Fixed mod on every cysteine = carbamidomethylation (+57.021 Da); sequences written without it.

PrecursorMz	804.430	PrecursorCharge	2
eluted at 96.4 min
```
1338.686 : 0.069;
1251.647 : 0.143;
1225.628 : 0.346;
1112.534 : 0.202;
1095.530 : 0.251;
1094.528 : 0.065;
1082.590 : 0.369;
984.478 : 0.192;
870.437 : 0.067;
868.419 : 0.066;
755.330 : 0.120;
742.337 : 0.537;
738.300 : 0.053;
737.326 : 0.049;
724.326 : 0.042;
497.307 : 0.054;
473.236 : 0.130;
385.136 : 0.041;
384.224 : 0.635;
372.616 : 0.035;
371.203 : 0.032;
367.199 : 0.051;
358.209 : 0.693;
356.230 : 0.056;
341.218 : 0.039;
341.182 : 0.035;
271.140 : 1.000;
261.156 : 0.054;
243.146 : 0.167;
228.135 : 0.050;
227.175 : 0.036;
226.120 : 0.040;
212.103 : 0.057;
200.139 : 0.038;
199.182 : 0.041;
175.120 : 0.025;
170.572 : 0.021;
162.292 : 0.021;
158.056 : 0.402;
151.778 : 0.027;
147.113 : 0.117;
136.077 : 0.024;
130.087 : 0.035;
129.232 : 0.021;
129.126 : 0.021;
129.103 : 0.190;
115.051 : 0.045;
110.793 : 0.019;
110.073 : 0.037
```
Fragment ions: y1 +K at 147.11, y2 +N at 261.16, y3 +P at 358.21, y4 +D at 473.24, y7 +PGD at 742.34, y8 +K at 870.44, y9 +N at 984.48, y10 +Q at 1112.53, y11 +I at 1225.63, y1-H2O at 129.10, y1-NH3 at 130.09, y2-H2O at 243.15, y3-NH3 at 341.18, y7-H2O at 724.33, y10-H2O at 1094.53, int(QNK) at 371.20, int(PGDD) at 385.14
Interpretation: (+42.01)-NLLIQNKPGDDPNK
Assignment confidence: very likely, 90%
Molecular formula: C69H114N20O24 | Share of listed intensity explained: 43% | Cleavages seen: 9 of 13 | Species: Homo sapiens | Precursor neutral mass: 1606.845 Da

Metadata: Sampled organism(s): Homo sapiens. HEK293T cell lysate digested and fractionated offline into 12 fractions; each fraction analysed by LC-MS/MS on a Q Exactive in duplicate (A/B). Sample details: strain: HEK293T; material: cells; method: Q Exactive, data-dependent MS/MS. Enzymatic digestion was performed using trypsin. Frag. method: HCD.